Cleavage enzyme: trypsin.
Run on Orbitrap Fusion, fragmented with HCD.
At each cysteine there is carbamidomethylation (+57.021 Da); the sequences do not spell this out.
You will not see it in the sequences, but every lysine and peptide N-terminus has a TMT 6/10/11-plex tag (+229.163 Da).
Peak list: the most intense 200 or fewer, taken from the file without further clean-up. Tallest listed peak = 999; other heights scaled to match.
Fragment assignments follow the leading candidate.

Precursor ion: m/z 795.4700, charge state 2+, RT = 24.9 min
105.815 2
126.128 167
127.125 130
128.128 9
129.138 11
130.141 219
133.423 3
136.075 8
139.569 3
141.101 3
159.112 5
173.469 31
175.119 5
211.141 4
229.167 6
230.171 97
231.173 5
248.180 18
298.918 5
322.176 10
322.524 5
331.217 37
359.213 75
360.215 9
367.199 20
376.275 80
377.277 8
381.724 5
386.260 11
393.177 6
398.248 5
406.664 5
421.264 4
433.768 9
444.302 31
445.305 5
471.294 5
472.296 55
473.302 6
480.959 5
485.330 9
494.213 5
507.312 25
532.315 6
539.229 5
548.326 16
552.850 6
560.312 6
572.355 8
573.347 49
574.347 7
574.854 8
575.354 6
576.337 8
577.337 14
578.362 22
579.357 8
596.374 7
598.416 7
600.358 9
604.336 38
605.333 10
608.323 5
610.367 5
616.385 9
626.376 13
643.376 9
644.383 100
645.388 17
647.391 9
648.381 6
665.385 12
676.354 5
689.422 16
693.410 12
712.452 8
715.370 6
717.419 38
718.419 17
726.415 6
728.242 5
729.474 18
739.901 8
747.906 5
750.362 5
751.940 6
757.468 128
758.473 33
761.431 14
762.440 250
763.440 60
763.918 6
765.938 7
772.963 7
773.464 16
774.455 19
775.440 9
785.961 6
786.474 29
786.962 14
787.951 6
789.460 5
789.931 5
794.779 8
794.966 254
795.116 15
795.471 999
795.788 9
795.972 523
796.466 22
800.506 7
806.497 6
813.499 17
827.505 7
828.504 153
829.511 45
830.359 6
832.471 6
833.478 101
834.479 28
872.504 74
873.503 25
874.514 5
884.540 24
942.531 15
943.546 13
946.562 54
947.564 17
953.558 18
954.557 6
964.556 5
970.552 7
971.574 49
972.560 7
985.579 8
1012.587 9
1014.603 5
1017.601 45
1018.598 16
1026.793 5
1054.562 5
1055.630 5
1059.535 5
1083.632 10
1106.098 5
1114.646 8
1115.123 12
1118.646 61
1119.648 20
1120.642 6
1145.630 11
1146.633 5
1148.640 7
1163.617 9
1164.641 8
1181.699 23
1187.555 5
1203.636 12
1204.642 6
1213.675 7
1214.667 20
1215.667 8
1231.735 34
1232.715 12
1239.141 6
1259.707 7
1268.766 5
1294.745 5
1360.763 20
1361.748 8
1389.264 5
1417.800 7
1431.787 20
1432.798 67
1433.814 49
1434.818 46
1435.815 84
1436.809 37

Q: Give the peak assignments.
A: 376.275 y1 +K; 507.312 y2 +M; 578.362 y3 +A; 665.385 y4 +S; 762.440 y5 +P; 381.724 y5++; 833.478 y6 +A; 946.562 y7 +L; 1017.601 y8 +A; 1118.646 y9 +T; 1231.735 y10 +I; 359.213 b1 +E; 472.296 b2 +I; 573.347 b3 +T; 644.383 b4 +A; 757.468 b5 +L; 828.504 b6 +A; 1012.587 b8 +PS; 1083.632 b9 +A; 1214.667 b10 +M; 626.376 b4-H2O; 331.217 a1; 444.302 a2; 616.385 a4; 729.474 a5; 800.506 a6; 1055.630 a9; 786.474 parent-H2O++; 786.962 parent-NH3++; 795.471 parent++; 230.171 whole tag; 126.128 reporter ion; 127.125 reporter ion; 128.128 reporter ion; 129.138 reporter ion; 130.141 reporter ion; 231.173 whole tag iso1; 360.215 b1 iso1; 377.277 y1 iso1; 445.305 a2 iso1; 473.302 b2 iso1; 574.347 b3 iso1; 645.388 b4 iso1; 758.473 b5 iso1; 763.440 y5 iso1; 795.972 parent++ iso1; 829.511 b6 iso1; 834.479 y6 iso1; 947.564 y7 iso1; 1018.598 y8 iso1; 1119.648 y9 iso1; 1120.642 y9 iso2; 1215.667 b10 iso1

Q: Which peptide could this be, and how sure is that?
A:
1) EITALAPSAMK | 99%